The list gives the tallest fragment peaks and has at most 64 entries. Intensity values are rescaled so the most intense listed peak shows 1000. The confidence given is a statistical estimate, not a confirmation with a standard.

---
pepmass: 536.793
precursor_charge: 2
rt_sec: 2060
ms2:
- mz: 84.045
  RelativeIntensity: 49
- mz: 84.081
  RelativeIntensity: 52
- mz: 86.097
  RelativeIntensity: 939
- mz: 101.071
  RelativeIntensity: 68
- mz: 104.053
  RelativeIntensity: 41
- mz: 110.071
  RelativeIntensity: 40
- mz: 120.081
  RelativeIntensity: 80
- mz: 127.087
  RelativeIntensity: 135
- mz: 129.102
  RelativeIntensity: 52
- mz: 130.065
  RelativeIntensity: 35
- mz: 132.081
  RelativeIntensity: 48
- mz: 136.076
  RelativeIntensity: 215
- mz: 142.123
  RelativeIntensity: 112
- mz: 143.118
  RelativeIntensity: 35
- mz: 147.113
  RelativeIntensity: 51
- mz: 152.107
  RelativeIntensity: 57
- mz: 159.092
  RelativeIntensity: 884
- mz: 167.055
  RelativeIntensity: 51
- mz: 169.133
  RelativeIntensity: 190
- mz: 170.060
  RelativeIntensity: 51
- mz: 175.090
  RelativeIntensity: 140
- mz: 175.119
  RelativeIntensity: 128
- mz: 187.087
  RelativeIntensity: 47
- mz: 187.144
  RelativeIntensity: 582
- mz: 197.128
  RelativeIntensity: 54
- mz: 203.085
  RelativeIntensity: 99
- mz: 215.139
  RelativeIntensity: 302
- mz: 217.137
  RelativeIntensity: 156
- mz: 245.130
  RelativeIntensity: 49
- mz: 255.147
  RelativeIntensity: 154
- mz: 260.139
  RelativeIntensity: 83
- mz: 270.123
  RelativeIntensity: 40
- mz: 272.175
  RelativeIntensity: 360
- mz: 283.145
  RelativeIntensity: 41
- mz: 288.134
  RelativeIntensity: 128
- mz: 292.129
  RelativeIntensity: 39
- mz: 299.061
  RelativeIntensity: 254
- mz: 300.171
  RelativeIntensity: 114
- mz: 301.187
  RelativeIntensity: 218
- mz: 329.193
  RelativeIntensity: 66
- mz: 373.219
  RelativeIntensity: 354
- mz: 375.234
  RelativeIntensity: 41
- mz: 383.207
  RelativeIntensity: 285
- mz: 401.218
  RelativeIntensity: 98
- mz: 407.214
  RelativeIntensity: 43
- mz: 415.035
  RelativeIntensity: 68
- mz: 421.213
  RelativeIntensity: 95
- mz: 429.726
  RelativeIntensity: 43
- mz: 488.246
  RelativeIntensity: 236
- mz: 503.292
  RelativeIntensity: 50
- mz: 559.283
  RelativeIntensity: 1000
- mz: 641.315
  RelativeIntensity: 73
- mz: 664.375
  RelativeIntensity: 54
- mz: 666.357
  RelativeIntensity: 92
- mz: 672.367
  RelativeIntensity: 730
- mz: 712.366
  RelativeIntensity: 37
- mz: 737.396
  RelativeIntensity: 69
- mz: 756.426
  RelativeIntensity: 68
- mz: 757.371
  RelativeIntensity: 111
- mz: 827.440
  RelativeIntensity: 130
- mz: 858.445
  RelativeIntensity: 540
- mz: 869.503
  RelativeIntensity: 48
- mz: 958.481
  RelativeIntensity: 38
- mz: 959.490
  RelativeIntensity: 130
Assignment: LTWLADTPR (prob. 0.99)
Formula: C49H77N13O14; Backbone bonds with an ion: 8 of 8; From protein: Prolyl-tRNA synthetase (NEZAVI_LOCUS3256, A0A9P0H018); Species: Nezara viridula; Precursor neutral mass: 1071.571 Da; Residues the ladder does not order: none
Peak identities: y1 +R 175.12, y2 +P 272.18, y3 +T 373.22, y4 +D 488.25, y5 +A 559.28, y6 +L 672.37, y7 +W 858.45, y7^2 429.73, y8 +T 959.49, b2 +LT 215.14, b3 +W 401.22, y2-NH3 255.15, y7-NH3^2 421.21, b2-H2O 197.13, b3-H2O 383.21, a2 187.14, internal-TW-CO 260.14, internal-TW-H2O 270.12, internal-TW 288.13, internal-WL 300.17, imm L/I 86.10, imm W 159.09
Further peaks fit a co-eluting peptide: KIEAAEDIAYQLSR (3+), giving y3 375.23, y4 503.29, y5 666.36, y6 737.40, b7 757.37

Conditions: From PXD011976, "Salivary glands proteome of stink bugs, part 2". In terms of species, the sample is from Nezara viridula. Digestion of the proteins employed trypsin. The mass spectrometer was Q Exactive Plus.